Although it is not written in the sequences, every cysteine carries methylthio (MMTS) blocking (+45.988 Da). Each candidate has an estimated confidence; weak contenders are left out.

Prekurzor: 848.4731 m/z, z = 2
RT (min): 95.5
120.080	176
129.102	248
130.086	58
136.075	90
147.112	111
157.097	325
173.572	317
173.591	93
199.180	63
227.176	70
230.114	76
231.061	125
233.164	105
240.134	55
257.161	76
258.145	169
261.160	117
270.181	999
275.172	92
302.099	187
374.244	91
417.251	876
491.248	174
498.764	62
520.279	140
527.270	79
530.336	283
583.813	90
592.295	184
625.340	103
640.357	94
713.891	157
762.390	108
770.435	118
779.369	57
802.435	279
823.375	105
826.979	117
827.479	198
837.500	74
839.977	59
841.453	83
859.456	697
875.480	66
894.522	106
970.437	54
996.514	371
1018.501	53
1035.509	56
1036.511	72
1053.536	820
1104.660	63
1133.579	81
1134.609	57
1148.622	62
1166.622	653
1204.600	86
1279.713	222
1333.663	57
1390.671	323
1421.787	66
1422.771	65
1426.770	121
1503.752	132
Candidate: [Carbamyl]-LLFILGHGPLTSEQK
Match probability: 0.80
Close rivals: none found
Precursor neutral mass: 1694.932 Da
What each peak is:
imm(F): 120.080
a1: 129.102
y1-NH3: 130.086
y1: 147.112
b1: 157.097
internal-IL-CO: 199.180
internal-IL: 227.176
internal-LF-CO: 233.164
y2-H2O: 257.161
y2-NH3: 258.145
internal-LF: 261.160
b2: 270.181
y2: 275.172
internal-LFI: 374.244
b3: 417.251
y4: 491.248
y9^2: 498.764
y10^2: 527.270
b4: 530.336
y11^2: 583.813
y5: 592.295
y12^2: 640.357
y13^2: 713.891
y14^2: 770.435
y7: 802.435
b7: 837.500
y8-H2O: 841.453
y8: 859.456
b8: 894.522
y9: 996.514
y10-NH3: 1036.511
y10: 1053.536
b10: 1104.660
y11-H2O: 1148.622
y11: 1166.622
y12: 1279.713
b13: 1421.787
y13: 1426.770

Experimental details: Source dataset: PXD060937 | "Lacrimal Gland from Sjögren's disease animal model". The sample was sourced from Mus musculus. Sample conditions: material: lacrimal gland; strain: BALB/c; health: healthy control; time: 38 weeks of age; extract: urea lysate, S-Trap tryptic digest. Proteolysis: trypsin. Peptides were fragmented with HCD and the spectra were recorded on Orbitrap Fusion ETD.